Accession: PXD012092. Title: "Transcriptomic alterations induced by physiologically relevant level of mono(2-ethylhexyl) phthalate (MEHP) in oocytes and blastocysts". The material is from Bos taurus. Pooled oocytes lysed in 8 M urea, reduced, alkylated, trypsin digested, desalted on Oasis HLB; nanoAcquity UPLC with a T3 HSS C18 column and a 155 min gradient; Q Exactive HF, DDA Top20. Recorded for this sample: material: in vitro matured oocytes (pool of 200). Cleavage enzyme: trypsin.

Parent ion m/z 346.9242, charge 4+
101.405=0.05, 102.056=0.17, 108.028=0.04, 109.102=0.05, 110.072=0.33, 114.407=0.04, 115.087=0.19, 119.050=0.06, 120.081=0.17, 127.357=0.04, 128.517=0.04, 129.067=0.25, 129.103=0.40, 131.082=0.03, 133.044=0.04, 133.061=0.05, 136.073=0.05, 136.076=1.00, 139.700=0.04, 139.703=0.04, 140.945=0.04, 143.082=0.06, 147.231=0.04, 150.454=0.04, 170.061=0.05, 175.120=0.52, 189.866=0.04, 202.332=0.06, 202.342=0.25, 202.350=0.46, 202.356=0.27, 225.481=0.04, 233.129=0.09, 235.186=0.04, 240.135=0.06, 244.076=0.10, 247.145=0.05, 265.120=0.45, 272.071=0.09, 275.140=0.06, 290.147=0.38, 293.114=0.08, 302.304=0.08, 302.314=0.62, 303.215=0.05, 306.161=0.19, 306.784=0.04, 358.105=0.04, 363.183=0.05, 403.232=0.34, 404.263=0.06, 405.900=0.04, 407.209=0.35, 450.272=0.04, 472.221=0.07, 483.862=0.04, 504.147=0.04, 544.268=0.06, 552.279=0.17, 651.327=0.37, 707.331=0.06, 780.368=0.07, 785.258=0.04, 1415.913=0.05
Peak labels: imm(Y) 136.076 | y1 175.120 | y3 407.209 | imm(H) 110.072 | y2 306.161 | imm(E) 102.056 | y4 544.268 | b2-17 275.140 | y5 707.331
Sequence: KYEKEYHTMR - very strong
Modifications: none; Theoretical neutral mass: 1383.6605 Da; Precursor mass error: +5.2 ppm; Backbone bonds with an ion: 5 of 9; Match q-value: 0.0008; Taxon: Bos taurus; Precursor neutral mass: 1383.668 Da